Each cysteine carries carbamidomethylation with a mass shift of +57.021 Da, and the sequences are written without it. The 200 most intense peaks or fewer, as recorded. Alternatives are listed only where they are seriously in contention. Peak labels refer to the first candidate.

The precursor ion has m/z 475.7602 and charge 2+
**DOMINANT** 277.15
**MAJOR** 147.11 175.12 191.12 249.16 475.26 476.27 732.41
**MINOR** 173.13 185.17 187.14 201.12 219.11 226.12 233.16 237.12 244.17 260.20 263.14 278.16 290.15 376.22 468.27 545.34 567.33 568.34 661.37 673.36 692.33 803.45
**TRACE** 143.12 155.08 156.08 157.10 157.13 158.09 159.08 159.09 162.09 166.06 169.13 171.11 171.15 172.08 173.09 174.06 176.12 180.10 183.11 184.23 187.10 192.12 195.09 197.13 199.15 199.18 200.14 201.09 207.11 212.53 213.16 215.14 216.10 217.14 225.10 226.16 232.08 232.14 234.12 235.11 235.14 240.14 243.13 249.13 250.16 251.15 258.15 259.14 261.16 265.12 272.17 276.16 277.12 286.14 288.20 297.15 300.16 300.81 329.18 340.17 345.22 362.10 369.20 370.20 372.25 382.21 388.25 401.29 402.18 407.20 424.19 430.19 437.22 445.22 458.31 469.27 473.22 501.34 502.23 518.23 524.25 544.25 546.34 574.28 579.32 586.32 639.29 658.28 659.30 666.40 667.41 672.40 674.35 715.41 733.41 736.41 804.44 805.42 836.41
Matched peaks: y1 147.11 | y2 260.20 | y4 388.25 | y5 501.34 | y6 661.37 | y7 732.41 | y8 803.45 | b2 219.11 | b3 290.15 | a2 191.12 | y7 M+1 733.41
What it could be:
1. FAACLGAIK (prob. 99%)
Molecular formula: C43H71N11O11S | Calculated monoisotopic mass: 949.5055 Da | Precursor mass error: +0.3 ppm | Backbone bonds with an ion: 7 of 8 | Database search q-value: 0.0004 | Protein: Formimidoyltransferase-cyclodeaminase (Ftcd, O88618) | Species: Rattus norvegicus | Observed mass: 949.506 Da | Peptide ends: one end was not made by the enzyme | Residues the ladder does not order: G6-A7

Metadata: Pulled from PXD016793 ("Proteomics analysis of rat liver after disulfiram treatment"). Source organism: Rattus norvegicus. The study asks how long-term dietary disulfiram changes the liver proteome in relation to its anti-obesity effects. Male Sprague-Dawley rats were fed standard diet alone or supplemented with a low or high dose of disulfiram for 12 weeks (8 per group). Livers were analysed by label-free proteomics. Sample conditions: strain: Sprague-Dawley; material: liver; treatment: none (standard diet alone); dose: 0 mg/kg body weight; medium: standard diet; time: 12 weeks. Enzyme: trypsin. Spectra were recorded on Q Exactive using HCD fragmentation.